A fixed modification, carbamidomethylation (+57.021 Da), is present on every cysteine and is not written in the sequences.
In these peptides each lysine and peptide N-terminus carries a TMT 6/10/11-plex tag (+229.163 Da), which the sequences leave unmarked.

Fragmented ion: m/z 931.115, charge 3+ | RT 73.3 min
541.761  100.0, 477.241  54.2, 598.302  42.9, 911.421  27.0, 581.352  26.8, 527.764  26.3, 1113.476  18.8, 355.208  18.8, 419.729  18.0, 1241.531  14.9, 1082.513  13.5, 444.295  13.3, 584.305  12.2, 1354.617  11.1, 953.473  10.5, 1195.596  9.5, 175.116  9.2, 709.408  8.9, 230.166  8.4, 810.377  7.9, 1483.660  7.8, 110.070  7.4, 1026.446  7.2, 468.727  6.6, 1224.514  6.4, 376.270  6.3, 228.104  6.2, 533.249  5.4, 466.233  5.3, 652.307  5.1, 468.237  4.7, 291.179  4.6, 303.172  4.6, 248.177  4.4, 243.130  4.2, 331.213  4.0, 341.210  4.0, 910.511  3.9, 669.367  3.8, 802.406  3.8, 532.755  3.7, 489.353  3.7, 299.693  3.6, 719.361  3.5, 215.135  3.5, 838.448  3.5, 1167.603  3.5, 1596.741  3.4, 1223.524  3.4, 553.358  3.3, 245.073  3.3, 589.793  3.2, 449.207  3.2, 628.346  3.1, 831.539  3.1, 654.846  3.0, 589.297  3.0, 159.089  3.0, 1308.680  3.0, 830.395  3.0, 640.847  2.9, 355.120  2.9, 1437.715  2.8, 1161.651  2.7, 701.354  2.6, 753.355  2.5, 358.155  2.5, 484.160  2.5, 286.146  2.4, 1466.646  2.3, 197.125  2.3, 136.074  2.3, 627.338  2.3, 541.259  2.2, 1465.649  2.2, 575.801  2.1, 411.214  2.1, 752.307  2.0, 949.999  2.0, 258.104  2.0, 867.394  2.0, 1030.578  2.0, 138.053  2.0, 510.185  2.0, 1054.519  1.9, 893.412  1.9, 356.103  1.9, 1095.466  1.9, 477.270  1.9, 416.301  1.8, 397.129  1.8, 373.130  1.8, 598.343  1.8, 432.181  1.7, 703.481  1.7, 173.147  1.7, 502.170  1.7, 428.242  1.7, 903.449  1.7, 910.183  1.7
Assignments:
- 110.070: H immonium
- 136.074: Y immonium
- 159.089: W immonium
- 175.116: y1
- 215.135: int EL-CO
- 230.166: intact tag
- 243.130: int EL
- 245.073: int ED
- 258.104: int QE
- 286.146: y2-NH3
- 291.179: b3²⁺
- 303.172: y2
- 331.213: b1
- 355.120: int QED-H2O
- 355.208: b4²⁺
- 358.155: int DEL
- 373.130: int QED
- 411.214: b5-NH3²⁺
- 416.301: a2
- 419.729: b5²⁺
- 444.295: b2
- 449.207: y3-NH3
- 466.233: y3
- 468.237: b6-H2O²⁺
- 468.727: b6-NH3²⁺
- 477.241: b6²⁺
- 502.170: int QEDE
- 510.185: int HQED
- 532.755: b7-H2O²⁺
- 533.249: b7-NH3²⁺
- 541.761: b7²⁺
- 553.358: a3
- 581.352: b3
- 589.297: b8-H2O²⁺
- 589.793: b8-NH3²⁺
- 598.302: b8²⁺
- 652.307: y4
- 654.846: b9²⁺
- 709.408: b4
- 719.361: b10²⁺
- 753.355: y5
- 810.377: y6
- 838.448: b5
- 893.412: y7-H2O
- 911.421: y7
- 953.473: b6
- 1026.446: y8
- 1054.519: a7
- 1082.513: b7
- 1095.466: y9-H2O
- 1113.476: y9
- 1167.603: a8
- 1195.596: b8
- 1223.524: y10-H2O
- 1224.514: y10-NH3
- 1241.531: y10
- 1308.680: b9
- 1354.617: y11
- 1437.715: b10
- 1465.649: y12-H2O
- 1466.646: y12-H2O isotope
- 1483.660: y12
- 1596.741: y13
Possible peptides:
* TIHQEDELIEIQSDTGTWYQR, 99%
Modifications: only the fixed ones; Theoretical neutral mass: 2790.3663 Da; Share of listed intensity explained: 81%; Cleavages seen: 20 of 20; Protein match: Synaptic vesicle glycoprotein 2A (Sv2a, Q9JIS5); Residues: 399-419; Precursor neutral mass: 2790.323 Da; Order not fixed by the main ion series: none

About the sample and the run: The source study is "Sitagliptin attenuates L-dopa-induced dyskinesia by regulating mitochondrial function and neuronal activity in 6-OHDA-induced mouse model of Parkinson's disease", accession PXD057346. The sample material stems from Mus musculus. Conditions of this sample: run type: fraction series; material: striatum; mixed conditions: vehicle + L-dopa and sitagliptin + L-dopa; fraction: fraction 05. Proteins were proteolysed with trypsin. Spectra were acquired by HCD fragmentation; the instrument was Orbitrap Exploris 240.